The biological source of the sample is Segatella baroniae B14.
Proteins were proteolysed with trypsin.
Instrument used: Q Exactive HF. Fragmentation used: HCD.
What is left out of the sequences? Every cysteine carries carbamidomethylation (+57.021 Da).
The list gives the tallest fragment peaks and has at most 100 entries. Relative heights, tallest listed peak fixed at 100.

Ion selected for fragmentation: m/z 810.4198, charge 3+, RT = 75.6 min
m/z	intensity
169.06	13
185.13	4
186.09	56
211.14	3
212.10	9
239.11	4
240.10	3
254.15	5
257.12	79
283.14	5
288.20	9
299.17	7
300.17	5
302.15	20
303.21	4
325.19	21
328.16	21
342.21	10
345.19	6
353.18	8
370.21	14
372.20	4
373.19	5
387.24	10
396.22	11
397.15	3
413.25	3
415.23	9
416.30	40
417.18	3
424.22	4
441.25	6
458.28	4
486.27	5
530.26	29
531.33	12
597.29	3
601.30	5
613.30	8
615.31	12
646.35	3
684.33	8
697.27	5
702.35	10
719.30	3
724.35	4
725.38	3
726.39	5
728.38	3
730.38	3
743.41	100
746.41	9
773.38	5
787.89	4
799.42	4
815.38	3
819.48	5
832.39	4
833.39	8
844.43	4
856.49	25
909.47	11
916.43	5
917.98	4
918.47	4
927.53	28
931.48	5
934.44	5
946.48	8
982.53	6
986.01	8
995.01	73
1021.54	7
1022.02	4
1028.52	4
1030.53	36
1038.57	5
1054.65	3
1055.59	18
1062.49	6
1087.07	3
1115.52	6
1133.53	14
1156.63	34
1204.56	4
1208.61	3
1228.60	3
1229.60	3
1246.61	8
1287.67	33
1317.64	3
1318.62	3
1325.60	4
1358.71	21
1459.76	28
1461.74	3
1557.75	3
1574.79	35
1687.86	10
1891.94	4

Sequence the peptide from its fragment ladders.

The precursor ion at m/z 810.4198 carries charge 3+, so its neutral mass is 2428.238 Da.

The y ladder begins at 19.018 (water plus a proton) and is read from the C-terminus:
y2 303.21: +284.19 = possibly K + R
y3 416.30: +113.09 = L/I
y5 646.35: +230.05 = possibly D + D
y6 743.41: +97.06 = P
y7 856.49: +113.08 = L/I
y8 927.53: +71.04 = A
y9 1055.59: +128.06 = Q
y10 1156.63: +101.04 = T
y11 1287.67: +131.04 = M
y12 1358.71: +71.04 = A
y13 1459.76: +101.05 = T
y14 1574.79: +115.03 = D
y15 1687.86: +113.07 = L/I
y17 1891.94: +204.08 = possibly F + G
Intact peptide (MH+) less the final y ion: 537.30 = a stretch of undetermined residues

b series, read from the N-terminus, beginning at a proton (1.007):
b2 186.09: +185.08 = possibly A + N, or G + Q
b3 257.12: +71.03 = A
b4 370.21: +113.09 = L/I
b5 441.25: +71.04 = A

b 441.25 plus y 1891.94 differs from the neutral mass plus two protons by 97.06 = P

These steps get as far as [185.08 Da]ALAP[204.08 Da]LDTAMTQALP[230.05 Da]L[284.19 Da], leaving the gaps open. I and L are not distinguished.

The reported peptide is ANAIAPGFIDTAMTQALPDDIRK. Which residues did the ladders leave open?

- AN: calculated 185.080, observed 185.08
- GF: calculated 204.090, observed 204.08
- DD: calculated 230.054, observed 230.05
- RK: calculated 284.196, observed 284.19
Its calculated mass is 2428.242 Da, and the precursor gives 2428.238.

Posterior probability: 0.99
Assignments: 303.21: y2, 416.30: y3, 646.35: y5, 743.41: y6, 372.20: y6²⁺, 856.49: y7, 927.53: y8, 1055.59: y9, 1156.63: y10, 1287.67: y11, 1358.71: y12, 1459.76: y13, 730.38: y13²⁺, 1574.79: y14, 787.89: y14²⁺, 1687.86: y15, 844.43: y15²⁺, 917.98: y16²⁺, 1891.94: y17, 946.48: y17²⁺, 995.01: y18²⁺, 1030.53: y19²⁺, 1087.07: y20²⁺, 186.09: b2, 257.12: b3, 370.21: b4, 441.25: b5, 726.39: y6-NH3, 1038.57: y9-NH3, 1557.75: y14-NH3, 986.01: y18-H2O²⁺, 1022.02: y19-NH3²⁺, 169.06: b2-NH3, 239.11: b3-H2O, 240.10: b3-NH3, 353.18: b4-NH3, 424.22: b5-NH3, 342.21: a4, 413.25: a5, 185.13: internal AI, 211.14: internal LP, 299.17: internal NAI, 302.15: internal PGF, 373.19: internal APGF, 415.23: internal PGFI, 530.26: internal PGFID, 597.29: internal PDDIR